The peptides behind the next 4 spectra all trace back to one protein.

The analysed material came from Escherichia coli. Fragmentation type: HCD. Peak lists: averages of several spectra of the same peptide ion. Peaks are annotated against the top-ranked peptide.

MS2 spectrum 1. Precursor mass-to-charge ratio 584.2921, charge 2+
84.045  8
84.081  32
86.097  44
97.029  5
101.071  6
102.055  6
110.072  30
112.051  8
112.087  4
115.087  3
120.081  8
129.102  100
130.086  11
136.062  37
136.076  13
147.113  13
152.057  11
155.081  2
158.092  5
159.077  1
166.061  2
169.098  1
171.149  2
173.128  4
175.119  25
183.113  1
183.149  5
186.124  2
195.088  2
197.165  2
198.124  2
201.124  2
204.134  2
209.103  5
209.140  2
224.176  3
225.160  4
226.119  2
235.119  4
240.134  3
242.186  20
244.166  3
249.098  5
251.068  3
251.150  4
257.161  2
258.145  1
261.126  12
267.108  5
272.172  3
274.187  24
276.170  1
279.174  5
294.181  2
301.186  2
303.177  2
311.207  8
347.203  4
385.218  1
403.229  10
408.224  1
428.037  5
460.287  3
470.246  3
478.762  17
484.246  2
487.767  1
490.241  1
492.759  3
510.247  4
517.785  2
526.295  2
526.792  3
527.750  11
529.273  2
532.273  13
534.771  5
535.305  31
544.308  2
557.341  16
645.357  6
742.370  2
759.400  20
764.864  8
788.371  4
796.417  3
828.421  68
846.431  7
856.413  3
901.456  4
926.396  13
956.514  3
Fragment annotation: 84.045: immonium E-H2O, 84.081: immonium K-NH3, 86.097: immonium L/I, 102.055: immonium E, 112.087: immonium R-NH3, 158.092: y1-NH3, 175.119: y1, 224.176: b2-H2O, 225.160: b2-NH3, 242.186: b2, 257.161: y2-NH3, 274.187: y2, 311.207: b3-H3PO4, 385.218: y3-H2O, 403.229: y3, 478.762: y8-H3PO4(2+), 527.750: y8(2+), 532.273: y4, 535.305: parent-H3PO4(2+), 645.357: y5, 742.370: y6-NH3, 759.400: y6, 796.417: b7-H3PO4, 828.421: y7-H3PO4, 926.396: y7, 956.514: y8-H3PO4
Best candidate: LKS(+79.97)NIEEVR, 0.99

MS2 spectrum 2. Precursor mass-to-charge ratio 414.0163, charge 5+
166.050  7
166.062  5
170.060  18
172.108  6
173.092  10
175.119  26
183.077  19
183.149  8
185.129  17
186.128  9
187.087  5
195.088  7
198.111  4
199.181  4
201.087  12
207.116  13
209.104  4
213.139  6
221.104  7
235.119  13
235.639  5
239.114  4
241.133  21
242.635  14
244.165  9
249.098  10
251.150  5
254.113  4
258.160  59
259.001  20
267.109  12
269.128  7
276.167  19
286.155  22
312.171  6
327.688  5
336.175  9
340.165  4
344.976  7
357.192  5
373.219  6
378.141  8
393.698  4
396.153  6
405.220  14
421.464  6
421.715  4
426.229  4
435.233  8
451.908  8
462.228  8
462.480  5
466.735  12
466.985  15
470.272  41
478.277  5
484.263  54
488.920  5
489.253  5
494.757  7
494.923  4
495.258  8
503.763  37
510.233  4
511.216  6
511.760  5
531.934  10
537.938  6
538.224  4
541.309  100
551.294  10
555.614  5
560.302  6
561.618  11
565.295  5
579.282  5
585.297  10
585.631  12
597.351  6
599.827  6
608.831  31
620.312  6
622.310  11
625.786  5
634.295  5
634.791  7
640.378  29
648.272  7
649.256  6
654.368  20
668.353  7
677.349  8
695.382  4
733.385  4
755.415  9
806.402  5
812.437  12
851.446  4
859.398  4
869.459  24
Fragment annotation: 173.092: int AE-CO, 175.119: y1, 183.077: int AE-H2O, 185.129: b2, 195.088: int HG, 198.111: y3-H2O(2+), 201.087: int AE, 207.116: y3(2+), 209.104: int AH, 221.104: int HT-H2O, 235.119: int HP, 239.114: int HT, 242.635: y4(2+), 249.098: int EH-H2O, 251.150: int LH, 258.160: y2-H2O, 267.109: int EH, 276.167: y2, 327.688: y6(2+), 336.175: y10(3+), 378.141: int EEH-H2O, 396.153: int EEH, 405.220: int PLHG, 426.229: y9-H2O(2+), 435.233: y9(2+), 451.908: y13(3+), 484.263: y4, 494.757: y10-H2O(2+), 494.923: y14(3+), 495.258: y14(3+) isotope, 503.763: y10(2+), 537.938: y15(3+), 551.294: y11-H2O(2+), 560.302: y11(2+), 561.618: y16(3+), 585.297: y17(3+), 585.631: y17(3+) isotope, 597.351: y5, 599.827: y12-H2O(2+), 608.831: y12(2+), 654.368: y6, 668.353: y13-H2O(2+), 755.415: y7, 806.402: y15(2+), 812.437: y8, 851.446: y9-H2O, 869.459: y9
Best candidate: LAQAAEEHPLHGGTGIAHTR, 0.99

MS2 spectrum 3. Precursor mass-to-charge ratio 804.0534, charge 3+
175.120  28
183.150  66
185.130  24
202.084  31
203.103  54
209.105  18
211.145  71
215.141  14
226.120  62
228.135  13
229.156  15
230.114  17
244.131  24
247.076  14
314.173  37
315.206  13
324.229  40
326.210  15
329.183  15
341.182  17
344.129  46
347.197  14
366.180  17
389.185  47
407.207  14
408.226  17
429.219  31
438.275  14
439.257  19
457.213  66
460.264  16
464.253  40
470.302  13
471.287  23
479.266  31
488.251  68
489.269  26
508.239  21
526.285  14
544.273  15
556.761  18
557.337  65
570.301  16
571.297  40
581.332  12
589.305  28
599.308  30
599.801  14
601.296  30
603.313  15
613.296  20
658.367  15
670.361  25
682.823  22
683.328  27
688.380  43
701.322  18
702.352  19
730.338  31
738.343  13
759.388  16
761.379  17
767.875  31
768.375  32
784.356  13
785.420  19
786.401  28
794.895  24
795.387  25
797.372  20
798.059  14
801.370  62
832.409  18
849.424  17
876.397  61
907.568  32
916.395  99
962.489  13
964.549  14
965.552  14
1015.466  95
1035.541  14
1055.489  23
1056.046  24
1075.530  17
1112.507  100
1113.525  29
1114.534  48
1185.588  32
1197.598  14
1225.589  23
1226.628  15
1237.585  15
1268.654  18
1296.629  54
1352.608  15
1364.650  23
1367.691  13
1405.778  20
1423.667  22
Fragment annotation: 175.120: y1, 215.141: a2, 314.173: int VVD, 329.183: int SAGL, 407.207: y3, 508.239: y9(2+), 544.273: y4, 556.761: b10(2+), 601.296: y5, 613.296: b11(2+), 730.338: y6, 784.356: y7-NH3, 798.059: parent-H2O(3+), 801.370: y7, 832.409: b16-NH3(2+), 916.395: y8, 1015.466: y9, 1055.489: b9, 1075.530: y20-H2O(2+), 1112.507: b10, 1113.525: b10 isotope, 1114.534: y10, 1185.588: y11, 1197.598: a11, 1225.589: b11, 1296.629: b12
Best candidate: LEYRGYDSAGLAVVDAEGHMTR, 0.99

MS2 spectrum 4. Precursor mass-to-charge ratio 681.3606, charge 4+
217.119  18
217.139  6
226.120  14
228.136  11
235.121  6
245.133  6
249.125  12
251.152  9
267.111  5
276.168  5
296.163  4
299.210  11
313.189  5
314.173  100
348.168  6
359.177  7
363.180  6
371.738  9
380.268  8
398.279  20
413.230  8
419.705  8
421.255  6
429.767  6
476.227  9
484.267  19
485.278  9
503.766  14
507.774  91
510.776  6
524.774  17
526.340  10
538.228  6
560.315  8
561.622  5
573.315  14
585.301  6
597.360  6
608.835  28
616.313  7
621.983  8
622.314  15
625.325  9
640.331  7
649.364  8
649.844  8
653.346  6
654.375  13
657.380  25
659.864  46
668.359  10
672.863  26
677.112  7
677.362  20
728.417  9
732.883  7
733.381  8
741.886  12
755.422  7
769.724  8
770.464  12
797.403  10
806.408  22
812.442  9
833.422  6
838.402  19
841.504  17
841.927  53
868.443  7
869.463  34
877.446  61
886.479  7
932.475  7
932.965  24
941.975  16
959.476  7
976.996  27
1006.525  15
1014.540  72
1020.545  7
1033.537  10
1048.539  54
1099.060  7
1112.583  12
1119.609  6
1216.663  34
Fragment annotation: 217.139: int ML-CO, 228.136: int VQ, 235.121: int HP, 245.133: int ML, 251.152: int LH, 267.111: int EH, 276.168: y2, 299.210: b3, 313.189: int LAQ, 359.177: int VQM, 380.268: b4-H2O, 398.279: b4, 413.230: y3, 421.255: b8(2+), 484.267: y4, 485.278: y4 isotope, 503.766: y10(2+), 526.340: b5, 561.622: y16(3+), 585.301: y17(3+), 608.835: y12(2+), 654.375: y6, 657.380: b6, 668.359: y13-H2O(2+), 677.112: parent-NH3(4+), 677.362: y13(2+), 732.883: y14-H2O(2+), 733.381: y14-H2O(2+) isotope, 741.886: y14(2+), 755.422: y7, 770.464: b7, 797.403: y15-H2O(2+), 806.408: y15(2+), 812.442: y8, 833.422: y16-NH3(2+), 841.504: b8, 841.927: y16(2+), 868.443: y17-H2O(2+), 869.463: y9, 877.446: y17(2+), 932.475: y18-H2O(2+), 932.965: y18-NH3(2+), 976.996: y19(2+), 1006.525: y10, 1033.537: y20(2+), 1099.060: y21(2+), 1119.609: y11, 1216.663: y12
Best candidate: LGKVQMLAQAAEEHPLHGGTGIAHTR, 0.99

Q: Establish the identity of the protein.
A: Glutamine--fructose-6-phosphate aminotransferase [isomerizing] (glmS, P17169).

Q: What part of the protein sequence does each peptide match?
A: LEYRGYDSAGLAVVDAEGHMTR (24-45), LGKVQMLAQAAEEHPLHGGTGIAHTR (49-74), LAQAAEEHPLHGGTGIAHTR (55-74), LKSNIEEVR (530-538).

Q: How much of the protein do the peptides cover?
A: The sequence coverage is 57 of 609 residues, equal to 9%.